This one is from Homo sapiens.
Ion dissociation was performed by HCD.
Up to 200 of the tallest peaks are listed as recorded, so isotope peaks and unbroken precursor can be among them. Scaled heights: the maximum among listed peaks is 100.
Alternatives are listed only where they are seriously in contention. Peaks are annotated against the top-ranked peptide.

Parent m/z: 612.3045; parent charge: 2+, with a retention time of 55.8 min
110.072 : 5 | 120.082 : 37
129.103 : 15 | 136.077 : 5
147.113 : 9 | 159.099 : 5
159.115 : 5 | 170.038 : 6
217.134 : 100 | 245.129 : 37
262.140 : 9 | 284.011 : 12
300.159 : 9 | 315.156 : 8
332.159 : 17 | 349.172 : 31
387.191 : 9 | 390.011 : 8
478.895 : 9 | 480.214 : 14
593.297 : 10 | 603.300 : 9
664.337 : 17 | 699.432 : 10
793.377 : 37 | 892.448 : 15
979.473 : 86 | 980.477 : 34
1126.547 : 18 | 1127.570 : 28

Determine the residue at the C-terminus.
Lysine, K.

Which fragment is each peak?
y1 +K: 147.113
y2 +D: 262.140
y3 +S: 349.172
y4 +M: 480.214
y5 +L: 593.297
y6 +A: 664.337
y7 +E: 793.377
y8 +V: 892.448
y9 +S: 979.473
y10 +F: 1126.547
b2 +PF: 245.129
b3 +S: 332.159
y1-H2O: 129.103
a2: 217.134
precursor-H2O 2+: 603.300
int. VEA: 300.159
int. SVEA: 387.191
immonium F: 120.082
y9 isotope: 980.477

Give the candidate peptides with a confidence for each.
PFSVEALMSDK
Confidence: 0.99

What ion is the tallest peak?
The peak at m/z 217.134 is a2: the first 2 residues (PF), charge 1+, minus CO.

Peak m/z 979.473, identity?
The annotation at m/z 979.473 is y9, which stands for the last 9 residues (SVEALMSDK), charge 1+.

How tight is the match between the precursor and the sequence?
Calculation gives m/z 612.3025, hence an error of +3.3 ppm.

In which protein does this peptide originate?
Homeobox protein MSX-2 (MSX2, P35548), residues 46 to 56.